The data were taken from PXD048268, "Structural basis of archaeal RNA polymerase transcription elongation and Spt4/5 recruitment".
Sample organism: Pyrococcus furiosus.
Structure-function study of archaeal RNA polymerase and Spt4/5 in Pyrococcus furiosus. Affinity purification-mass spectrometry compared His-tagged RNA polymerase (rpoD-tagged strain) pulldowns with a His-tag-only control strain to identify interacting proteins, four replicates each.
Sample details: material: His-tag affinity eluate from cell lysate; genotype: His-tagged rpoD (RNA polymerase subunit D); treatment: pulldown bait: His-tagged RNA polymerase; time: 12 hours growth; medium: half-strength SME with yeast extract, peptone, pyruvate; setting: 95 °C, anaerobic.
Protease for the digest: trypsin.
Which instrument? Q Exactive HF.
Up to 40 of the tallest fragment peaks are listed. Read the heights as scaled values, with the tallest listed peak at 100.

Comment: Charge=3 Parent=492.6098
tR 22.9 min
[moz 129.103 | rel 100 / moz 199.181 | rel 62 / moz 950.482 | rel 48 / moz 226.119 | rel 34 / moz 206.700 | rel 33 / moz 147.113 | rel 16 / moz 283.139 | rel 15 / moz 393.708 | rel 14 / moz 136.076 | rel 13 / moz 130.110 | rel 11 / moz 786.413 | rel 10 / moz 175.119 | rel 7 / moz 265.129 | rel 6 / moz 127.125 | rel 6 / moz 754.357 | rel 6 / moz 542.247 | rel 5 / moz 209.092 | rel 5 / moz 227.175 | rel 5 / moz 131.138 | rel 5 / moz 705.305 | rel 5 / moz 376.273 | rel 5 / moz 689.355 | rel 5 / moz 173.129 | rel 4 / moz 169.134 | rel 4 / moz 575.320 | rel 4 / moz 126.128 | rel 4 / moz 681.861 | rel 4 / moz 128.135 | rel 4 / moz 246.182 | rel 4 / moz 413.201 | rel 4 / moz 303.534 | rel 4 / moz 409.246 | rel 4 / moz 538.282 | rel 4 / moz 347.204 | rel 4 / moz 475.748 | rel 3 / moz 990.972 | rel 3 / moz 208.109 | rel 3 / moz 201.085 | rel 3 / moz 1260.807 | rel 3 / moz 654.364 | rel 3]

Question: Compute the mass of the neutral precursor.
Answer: 1474.808 Da, where the mass equals 3 times (m/z − 1.00728).

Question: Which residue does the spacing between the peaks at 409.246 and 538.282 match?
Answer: It works out to 129.036, which fits glutamate (E) (residue mass 129.043).

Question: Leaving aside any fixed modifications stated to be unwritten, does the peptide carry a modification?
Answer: No, nothing to report.

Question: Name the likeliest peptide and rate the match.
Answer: LIGNKPVTDEYVK (99%)

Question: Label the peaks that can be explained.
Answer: 129.103 (y1-H2O); 199.181 (a2); 950.482 (y8); 147.113 (y1); 136.076 (imm Y); 754.357 (y6); 542.247 (int. PVTDE); 227.175 (b2); 705.305 (int. PVTDEY); 681.861 (y12(2+)); 246.182 (y2); 413.201 (int. PVTD); 409.246 (y3); 538.282 (y4); 475.748 (y8(2+))